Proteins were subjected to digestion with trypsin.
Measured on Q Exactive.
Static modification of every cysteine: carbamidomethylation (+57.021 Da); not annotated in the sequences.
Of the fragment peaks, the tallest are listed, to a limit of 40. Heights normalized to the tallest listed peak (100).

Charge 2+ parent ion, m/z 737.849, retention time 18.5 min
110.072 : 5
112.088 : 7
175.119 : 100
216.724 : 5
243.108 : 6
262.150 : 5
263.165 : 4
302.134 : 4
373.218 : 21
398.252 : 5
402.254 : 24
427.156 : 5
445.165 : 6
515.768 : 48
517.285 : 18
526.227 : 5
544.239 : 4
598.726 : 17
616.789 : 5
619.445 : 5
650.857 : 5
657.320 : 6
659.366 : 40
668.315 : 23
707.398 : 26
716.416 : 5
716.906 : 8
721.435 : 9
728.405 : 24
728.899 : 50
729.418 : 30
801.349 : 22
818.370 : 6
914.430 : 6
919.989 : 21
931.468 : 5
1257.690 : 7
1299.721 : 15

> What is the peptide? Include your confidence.
GGQSDVLGEDDARR
Certainty: very strong, 99%

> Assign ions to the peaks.
112.088 is imm R-NH3; 175.119 is y(1); 243.108 is b(3); 302.134 is int SDV; 402.254 is y(3); 427.156 is b(5)-H2O; 445.165 is b(5); 515.768 is y(9)(2+); 517.285 is y(4); 526.227 is b(6)-H2O; 544.239 is b(6); 616.789 is y(11)(2+); 657.320 is b(7); 801.349 is y(7)-NH3; 818.370 is y(7); 914.430 is y(8)-NH3; 931.468 is y(8)

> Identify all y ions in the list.
y1, y3, y4, y7, y8, y9 and y11.

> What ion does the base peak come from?
m/z 175.119 is assigned as y(1), that is, the last residue (R), charge 1+.

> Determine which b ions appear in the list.
b3, b5, b6 and b7.

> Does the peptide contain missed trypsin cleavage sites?
The number of missed sites is 1: after R13.